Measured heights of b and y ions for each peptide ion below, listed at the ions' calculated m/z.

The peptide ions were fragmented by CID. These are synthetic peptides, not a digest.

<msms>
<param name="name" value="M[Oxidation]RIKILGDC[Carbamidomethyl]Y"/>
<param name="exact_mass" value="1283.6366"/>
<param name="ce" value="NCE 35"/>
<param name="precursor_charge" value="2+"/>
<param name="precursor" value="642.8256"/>
<mz>182.0812 304.1438 342.1118 386.2491 414.7598 417.2278 434.7153 457.1388 472.2733 514.1602 545.3228 552.2886 569.3079 627.2443 658.4069 740.3284 771.4910 828.5124 868.4233 943.5394 981.5074 1103.5699 1137.6085</mz>
<intensity>0.9 12.6 93.5 3.3 7.0 15.8 9.4 7.1 42.2 17.2 36.5 53.2 3.2 69.4 52.8 25.1 100.0 20.1 10.2 89.3 12.7 1.0 1.0</intensity>
<ann>"y1" "b2" "y2" "b6(2+)" "b7(2+)" "b3" "y7(2+)" "y3" "b8(2+)" "y4" "b4" "b9(2+)" "y9(2+)" "y5" "b5" "y6" "b6" "b7" "y7" "b8" "y8" "b9" "y9"</ann>
</msms>

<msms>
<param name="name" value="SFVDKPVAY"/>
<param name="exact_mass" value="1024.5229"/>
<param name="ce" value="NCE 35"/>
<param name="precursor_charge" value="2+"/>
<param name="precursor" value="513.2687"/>
<mz>182.0812 235.1077 253.1183 289.1526 289.1708 334.1761 352.1867 387.2133 396.2185 422.7318 449.2031 449.2395 469.7527 577.2980 577.3344 674.3508 692.3614 773.4192 791.4298 844.4564 938.4982</mz>
<intensity>14.8 46.5 10.6 4.8 4.8 16.1 0.1 0.3 10.6 3.8 10.1 10.1 2.8 8.9 8.9 0.6 49.3 16.2 100.0 32.3 0.1</intensity>
<ann>"y1" "b2" "y2" "b5(2+)" "y5(2+)" "b3" "y3" "b7(2+)" "y7(2+)" "b8(2+)" "b4" "y4" "y8(2+)" "b5" "y5" "b6" "y6" "b7" "y7" "b8" "y8"</ann>
</msms>

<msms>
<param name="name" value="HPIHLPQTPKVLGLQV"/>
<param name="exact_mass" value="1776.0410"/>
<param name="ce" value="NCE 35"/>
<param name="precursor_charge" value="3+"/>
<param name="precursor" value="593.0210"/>
<mz>235.1190 243.1346 246.1448 299.6766 348.2030 359.2289 378.7525 412.2323 416.2504 427.2789 462.7561 477.8028 485.2619 511.2825 529.3344 541.8320 575.3300 598.3460 624.8642 628.4028 646.9005 681.4062 695.3987 709.9170 715.4299 756.4978 766.4590 820.4984 823.4573 830.4883 853.5505 924.5050 954.5983 1021.5578 1082.6569 1149.6527 1179.7096 1292.7937</mz>
<intensity>2.9 0.1 5.2 1.2 2.2 0.9 0.5 7.0 1.8 2.2 15.3 1.2 4.3 23.0 3.5 0.3 9.9 5.6 5.9 0.5 3.1 11.5 0.6 6.0 1.0 2.5 100.0 14.5 2.5 87.1 7.6 2.8 3.2 0.1 0.3 0.1 0.3 0.1</intensity>
<ann>"b2" "b4(2+)" "y2" "b5(2+)" "b3" "y3" "y7(2+)" "b7(2+)" "y4" "y8(2+)" "b8(2+)" "y9(2+)" "b4" "b9(2+)" "y5" "y10(2+)" "b10(2+)" "b5" "b11(2+)" "y6" "y12(2+)" "b12(2+)" "b6" "b13(2+)" "y13(2+)" "y7" "b14(2+)" "y15(2+)" "b7" "b15(2+)" "y8" "b8" "y9" "b9" "y10" "b10" "y11" "y12"</ann>
</msms>

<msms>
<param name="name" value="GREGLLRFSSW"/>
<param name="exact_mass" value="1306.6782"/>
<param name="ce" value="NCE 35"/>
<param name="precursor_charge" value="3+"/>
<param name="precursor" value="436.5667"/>
<mz>172.0899 205.0972 214.1299 257.1426 292.1292 313.6847 343.1725 379.1612 391.7352 398.2110 400.1939 454.7531 465.2694 508.7854 513.2780 526.2296 547.7851 552.3015 625.8356 682.3307 795.4148</mz>
<intensity>0.1 21.6 0.2 0.7 8.9 2.1 0.4 0.8 7.2 0.9 0.5 0.2 4.0 22.9 1.3 2.8 0.1 100.0 0.5 1.6 0.6</intensity>
<ann>"b3(2+)" "y1" "b2" "b5(2+)" "y2" "b6(2+)" "b3" "y3" "b7(2+)" "y6(2+)" "b4" "y7(2+)" "b8(2+)" "b9(2+)" "b5" "y4" "y9(2+)" "b10(2+)" "y10(2+)" "y5" "y6"</ann>
</msms>

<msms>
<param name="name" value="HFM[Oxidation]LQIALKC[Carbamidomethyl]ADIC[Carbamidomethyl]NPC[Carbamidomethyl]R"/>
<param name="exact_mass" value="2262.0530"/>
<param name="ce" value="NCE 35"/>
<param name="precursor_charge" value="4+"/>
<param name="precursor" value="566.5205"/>
<mz>175.1190 216.5886 216.6048 273.6263 285.1346 335.1496 337.1600 353.6416 393.7020 410.1837 420.2194 429.2206 431.8547 432.1700 432.2024 443.8984 467.6971 469.5494 482.2407 485.7626 493.2285 503.2157 519.9354 530.9232 545.2541 546.2453 573.2789 573.6094 583.2310 611.2933 611.3040 629.8254 643.6442 660.3159 665.3439 673.3126 696.9877 703.8205 706.2759 709.3386 722.8574 739.3391 779.3995 786.3967 795.8811 819.3600 857.4338 859.9104 916.4362 916.4524 934.3870 970.5179 1005.4241</mz>
<intensity>2.8 10.1 10.1 11.5 1.5 3.7 18.4 22.5 13.2 8.9 3.0 16.0 7.4 61.0 61.0 4.6 8.2 1.9 13.3 6.1 8.8 3.1 38.0 10.9 10.3 64.6 4.1 4.1 1.4 4.4 4.4 3.1 2.8 1.2 14.5 24.9 1.7 9.3 19.0 2.1 100.0 8.4 73.3 9.0 11.4 1.5 5.8 19.9 7.2 7.2 0.9 7.6 0.2</intensity>
<ann>"y1" "b3(2+)" "y3(2+)" "y4(2+)" "b2" "y2" "b5(2+)" "y5(2+)" "b6(2+)" "y6(2+)" "b10(3+)" "b7(2+)" "y10(3+)" "b3" "y3" "b11(3+)" "y7(2+)" "y11(3+)" "b12(3+)" "b8(2+)" "y12(3+)" "y8(2+)" "b13(3+)" "y13(3+)" "b4" "y4" "b14(3+)" "y14(3+)" "y9(2+)" "b15(3+)" "y15(3+)" "b10(2+)" "b16(3+)" "y16(3+)" "b11(2+)" "b5" "b17(3+)" "y11(2+)" "y5" "y17(3+)" "b12(2+)" "y12(2+)" "b13(2+)" "b6" "y13(2+)" "y6" "b7" "y14(2+)" "b15(2+)" "y15(2+)" "y7" "b8" "y8"</ann>
</msms>

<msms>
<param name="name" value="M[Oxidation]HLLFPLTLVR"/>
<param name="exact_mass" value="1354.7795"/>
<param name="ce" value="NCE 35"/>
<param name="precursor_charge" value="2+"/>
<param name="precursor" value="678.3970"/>
<mz>274.1874 285.1016 301.2052 349.7316 378.1991 387.2714 398.1856 423.2658 485.2650 488.3191 511.2697 536.3499 591.3412 601.4032 604.8793 658.3381 698.4559 755.3909 845.5244 868.4750 958.6084 969.5226 1071.6925 1082.6067 1181.6752 1208.7513</mz>
<intensity>1.4 31.2 2.5 0.2 0.2 2.8 63.6 0.8 1.9 2.7 41.2 0.3 1.0 2.4 7.5 41.2 87.4 1.3 95.0 1.7 100.0 1.6 60.5 1.8 5.0 3.4</intensity>
<ann>"y2" "b2" "y5(2+)" "y6(2+)" "b6(2+)" "y3" "b3" "y7(2+)" "b8(2+)" "y4" "b4" "y9(2+)" "b10(2+)" "y5" "y10(2+)" "b5" "y6" "b6" "y7" "b7" "y8" "b8" "y9" "b9" "b10" "y10"</ann>
</msms>

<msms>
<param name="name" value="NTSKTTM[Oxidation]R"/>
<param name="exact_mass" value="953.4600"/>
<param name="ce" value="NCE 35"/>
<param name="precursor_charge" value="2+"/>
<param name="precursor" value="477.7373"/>
<mz>175.1190 216.0979 216.1161 262.6285 303.1299 317.1638 322.1544 326.6760 370.1920 390.6815 420.7158 423.2020 431.2249 524.2497 532.2725 633.3203 652.3447 739.3767 780.3557 840.4244</mz>
<intensity>19.8 30.7 30.7 3.5 18.0 4.9 6.8 8.1 36.0 12.3 34.8 21.7 21.3 100.0 8.1 2.5 36.8 48.1 17.0 2.2</intensity>
<ann>"y1" "b2" "b4(2+)" "y4(2+)" "b3" "b6(2+)" "y2" "y5(2+)" "y6(2+)" "b7(2+)" "y7(2+)" "y3" "b4" "y4" "b5" "b6" "y5" "y6" "b7" "y7"</ann>
</msms>

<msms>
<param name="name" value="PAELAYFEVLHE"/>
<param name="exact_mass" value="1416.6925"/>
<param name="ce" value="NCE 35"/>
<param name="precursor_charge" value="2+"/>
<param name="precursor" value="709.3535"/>
<mz>285.1194 298.1397 387.1951 398.2034 411.2238 482.2609 497.2718 504.2453 625.3086 626.3144 635.8270 645.3243 773.3828 792.3926 921.4352 936.4462 1007.4833 1020.5037 1120.5674 1133.5878 1249.6100 1270.6466 1320.6471</mz>
<intensity>14.2 29.6 0.1 10.4 27.6 31.2 17.6 0.6 1.5 24.5 51.9 31.5 54.5 11.5 18.2 100.0 73.8 26.2 26.5 18.9 24.8 0.7 6.4</intensity>
<ann>"y2" "b3" "y6(2+)" "y3" "b4" "b5" "y4" "y8(2+)" "y10(2+)" "y5" "b11(2+)" "b6" "y6" "b7" "b8" "y7" "y8" "b9" "y9" "b10" "y10" "b11" "y11"</ann>
</msms>

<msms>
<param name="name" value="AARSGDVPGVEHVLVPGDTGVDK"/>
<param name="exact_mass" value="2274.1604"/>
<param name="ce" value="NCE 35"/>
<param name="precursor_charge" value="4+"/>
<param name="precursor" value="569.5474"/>
<mz>181.1077 209.6185 260.1423 262.1397 279.6352 299.1826 317.6558 329.1694 346.1665 361.2082 377.6957 392.8634 394.6929 406.2065 418.2296 425.8862 443.2361 444.2271 455.7407 455.9052 463.5809 496.6037 507.9351 519.2773 520.2620 528.9546 558.2631 573.3088 586.3041 588.7914 611.6511 618.8328 619.9866 630.6583 634.3043 638.3256 657.3315 659.6689 672.0166 683.3541 691.3257 694.8677 710.3589 732.8883 735.3817 744.4019 754.3842 761.3990 788.3785 809.9254 821.4390 859.4596 878.9525 887.4469 910.4741 916.9731 929.4763 945.4838 957.9871 988.9998 1000.5309 1007.5212 1039.5167 1065.0347 1099.5994</mz>
<intensity>0.1 0.1 0.3 0.4 0.4 0.3 0.2 4.1 0.4 0.3 2.0 0.1 64.9 0.9 0.8 1.7 0.3 4.0 1.7 1.7 11.3 18.6 0.9 1.5 1.2 1.6 4.1 0.1 0.6 0.7 0.5 0.7 1.4 0.7 2.3 7.8 13.2 1.1 0.5 4.8 4.2 40.5 0.8 1.1 1.0 100.0 0.5 5.9 22.7 14.7 0.6 0.4 0.7 0.8 0.1 0.1 0.2 0.1 0.1 0.1 0.2 0.1 0.1 0.1 0.1</intensity>
<ann>"y3(2+)" "y4(2+)" "y5(2+)" "y2" "b6(2+)" "b3" "y6(2+)" "b7(2+)" "y7(2+)" "y3" "b8(2+)" "b12(3+)" "y8(2+)" "b9(2+)" "y4" "b13(3+)" "b5" "y9(2+)" "b10(2+)" "y13(3+)" "b14(3+)" "b15(3+)" "y15(3+)" "y5" "b11(2+)" "b16(3+)" "b6" "y17(3+)" "b18(3+)" "b12(2+)" "y18(3+)" "y12(2+)" "b19(3+)" "y19(3+)" "y6" "b13(2+)" "b7" "y20(3+)" "b21(3+)" "y13(2+)" "y7" "b14(2+)" "b22(3+)" "y14(2+)" "y22(3+)" "b15(2+)" "b8" "y15(2+)" "y8" "y16(2+)" "b17(2+)" "y17(2+)" "b18(2+)" "y9" "b10" "y18(2+)" "b19(2+)" "y19(2+)" "b20(2+)" "y20(2+)" "y10" "b21(2+)" "b11" "b22(2+)" "y11"</ann>
</msms>

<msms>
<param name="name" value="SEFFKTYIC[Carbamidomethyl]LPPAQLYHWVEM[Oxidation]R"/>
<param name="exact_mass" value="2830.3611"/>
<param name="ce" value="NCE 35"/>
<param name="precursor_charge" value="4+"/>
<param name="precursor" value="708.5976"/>
<mz>217.0819 226.1021 320.1605 322.1544 346.1605 364.1503 368.6760 426.5414 437.2054 450.2204 451.1969 452.2160 482.5713 508.7580 511.2187 514.9222 550.2654 552.6169 575.2791 588.7733 639.3084 639.3137 645.3154 674.8270 693.8417 698.0096 699.3485 723.3533 731.6922 736.3447 740.3614 742.3682 771.8798 774.3905 777.8867 794.3978 828.4218 841.9160 872.4361 873.4036 886.4238 898.4580 903.4247 915.4503 964.9791 1016.5088 1036.4669 1046.5107 1048.5192 1097.0347 1141.5588 1149.5510 1161.0822 1176.5394 1191.0930 1255.6143 1289.6234 1386.6763 1483.7290</mz>
<intensity>1.3 0.2 0.1 0.6 0.3 1.2 0.2 0.6 0.3 0.3 0.3 0.3 0.5 0.9 1.8 31.6 1.2 1.4 1.7 7.3 2.7 2.7 8.7 1.5 1.7 1.6 1.3 9.2 0.6 0.9 1.3 0.7 100.0 4.9 0.2 0.3 12.6 0.4 35.7 45.6 0.8 0.7 2.1 1.0 0.9 2.7 0.1 0.3 1.4 0.2 0.1 0.1 0.5 2.8 0.2 0.1 4.5 0.1 0.1</intensity>
<ann>"b2" "y3(2+)" "b5(2+)" "y2" "y7(3+)" "b3" "y5(2+)" "y9(3+)" "y6(2+)" "y10(3+)" "y3" "b7(2+)" "y11(3+)" "b8(2+)" "b4" "y12(3+)" "y4" "y13(3+)" "y8(2+)" "b9(2+)" "y9(2+)" "b5" "b10(2+)" "y10(2+)" "b11(2+)" "y16(3+)" "b17(3+)" "y11(2+)" "y17(3+)" "y5" "b6" "b12(2+)" "y12(2+)" "y18(3+)" "b13(2+)" "b19(3+)" "y13(2+)" "b14(2+)" "y20(3+)" "y6" "b21(3+)" "b15(2+)" "b7" "y21(3+)" "y15(2+)" "b8" "y7" "y16(2+)" "b17(2+)" "y17(2+)" "b18(2+)" "y8" "y18(2+)" "b9" "b19(2+)" "b20(2+)" "b10" "b11" "b12"</ann>
</msms>

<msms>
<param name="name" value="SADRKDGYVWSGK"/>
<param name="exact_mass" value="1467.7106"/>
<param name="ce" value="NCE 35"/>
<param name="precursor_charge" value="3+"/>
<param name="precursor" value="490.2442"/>
<mz>146.0868 147.1128 159.0764 204.1343 239.1264 274.1034 279.6534 288.6606 291.1663 337.1668 365.6776 370.1923 430.2045 447.2092 456.2165 477.2456 496.7434 520.2640 558.2994 576.3140 589.7831 598.3146 633.2991 655.8280 661.8098 673.3264 691.3466 730.3478 739.3774 796.3988 893.4112 911.4258 992.4796 1039.5208 1178.5588</mz>
<intensity>0.2 4.1 15.8 7.1 1.1 14.3 3.6 4.7 19.5 75.2 7.8 2.1 8.8 28.3 2.1 76.0 2.3 1.9 22.7 59.5 16.9 67.5 10.6 100.0 25.4 10.0 16.1 4.5 9.3 45.4 7.2 9.0 6.2 0.7 0.2</intensity>
<ann>"y3(2+)" "y1" "b2" "y2" "y4(2+)" "b3" "b5(2+)" "y5(2+)" "y3" "b6(2+)" "b7(2+)" "y6(2+)" "b4" "b8(2+)" "y8(2+)" "y4" "b9(2+)" "y9(2+)" "b5" "y5" "b10(2+)" "y10(2+)" "b11(2+)" "y11(2+)" "b12(2+)" "b6" "y12(2+)" "b7" "y6" "y7" "b8" "y8" "b9" "y9" "b10"</ann>
</msms>

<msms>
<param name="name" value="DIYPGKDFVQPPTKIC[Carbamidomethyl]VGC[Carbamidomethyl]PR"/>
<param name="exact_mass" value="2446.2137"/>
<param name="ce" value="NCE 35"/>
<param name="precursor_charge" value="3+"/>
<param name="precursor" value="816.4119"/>
<mz>229.1183 245.1156 272.1717 392.1816 395.1925 431.2071 432.2024 489.2238 489.2344 495.2546 518.2609 546.2559 582.2902 588.2922 594.3048 642.8312 674.3508 679.3430 706.8605 729.8668 748.3229 756.3947 789.3777 829.9289 850.4564 861.4070 887.4424 930.4717 936.4462 951.4899 989.5019 1008.5166 1028.5270 1035.5145 1088.5319 1090.5496 1110.0586 1137.0583 1163.5731 1166.6007 1187.6024 1260.6259 1284.6552 1357.6787 1412.7137 1458.7263 1511.7821 1658.8506</mz>
<intensity>0.2 0.2 0.8 1.2 0.8 0.5 2.1 4.2 4.2 1.8 0.7 2.1 0.4 3.6 3.4 77.4 1.7 0.6 2.0 1.6 10.9 5.6 4.9 15.9 1.5 8.7 24.7 0.6 4.7 7.2 3.6 0.6 100.0 1.8 0.9 1.1 10.4 1.7 5.5 0.1 5.9 0.3 12.0 0.1 1.0 0.9 0.3 0.2</intensity>
<ann>"b2" "y4(2+)" "y2" "b3" "b7(2+)" "y7(2+)" "y3" "y4" "b4" "y8(2+)" "b9(2+)" "b5" "b10(2+)" "y5" "y10(2+)" "y11(2+)" "b6" "b12(2+)" "y12(2+)" "b13(2+)" "y6" "y13(2+)" "b7" "y14(2+)" "b15(2+)" "y7" "y15(2+)" "b16(2+)" "b8" "y16(2+)" "y8" "b18(2+)" "y18(2+)" "b9" "b19(2+)" "y9" "y19(2+)" "b20(2+)" "b10" "y20(2+)" "y10" "b11" "y11" "b12" "y12" "b13" "y13" "y14"</ann>
</msms>

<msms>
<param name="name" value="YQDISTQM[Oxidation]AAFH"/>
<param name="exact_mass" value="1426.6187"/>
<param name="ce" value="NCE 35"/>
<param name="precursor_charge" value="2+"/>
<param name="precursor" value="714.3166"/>
<mz>292.1292 303.1452 374.1823 407.1561 411.1842 445.2194 454.7002 511.2422 520.2402 568.7557 592.2548 607.2722 632.7850 708.3199 720.3134 821.3610 836.3785 908.3931 983.4139 1021.4772 1054.4509 1125.4882 1136.5040 1264.5626 1272.5565</mz>
<intensity>23.9 4.3 7.2 42.1 0.2 7.7 1.0 0.4 22.6 0.8 11.0 5.6 5.1 0.1 1.3 22.3 3.9 100.0 3.5 21.2 5.1 5.2 70.2 0.1 4.5</intensity>
<ann>"b2" "y2" "y3" "b3" "y7(2+)" "y4" "y8(2+)" "y9(2+)" "b4" "y10(2+)" "y5" "b5" "y11(2+)" "b6" "y6" "y7" "b7" "y8" "b8" "y9" "b9" "b10" "y10" "y11" "b11"</ann>
</msms>

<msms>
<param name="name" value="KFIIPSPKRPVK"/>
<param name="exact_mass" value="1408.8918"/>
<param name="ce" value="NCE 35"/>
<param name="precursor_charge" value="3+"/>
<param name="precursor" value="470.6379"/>
<mz>147.1128 195.1310 246.1812 250.1712 276.1707 300.1994 314.2187 343.2340 362.7451 389.2547 392.2418 406.2610 454.7874 456.2893 499.3351 502.3388 511.3295 534.3398 567.8715 599.3915 627.4301 632.4005 641.4057 686.4236 724.4828 783.4763 811.5148 908.5676 911.5713 1021.6517</mz>
<intensity>0.6 0.1 0.3 0.2 1.8 0.3 0.3 1.3 8.0 1.4 0.5 1.0 16.1 1.7 1.3 6.0 12.9 1.2 22.5 0.6 1.4 25.5 100.0 1.4 3.5 0.1 1.2 7.7 0.1 0.4</intensity>
<ann>"y1" "b3(2+)" "y2" "y4(2+)" "b2" "b5(2+)" "y5(2+)" "y3" "y6(2+)" "b3" "b7(2+)" "y7(2+)" "y8(2+)" "b8(2+)" "y4" "b4" "y9(2+)" "b9(2+)" "y10(2+)" "b5" "y5" "b11(2+)" "y11(2+)" "b6" "y6" "b7" "y7" "y8" "b8" "y9"</ann>
</msms>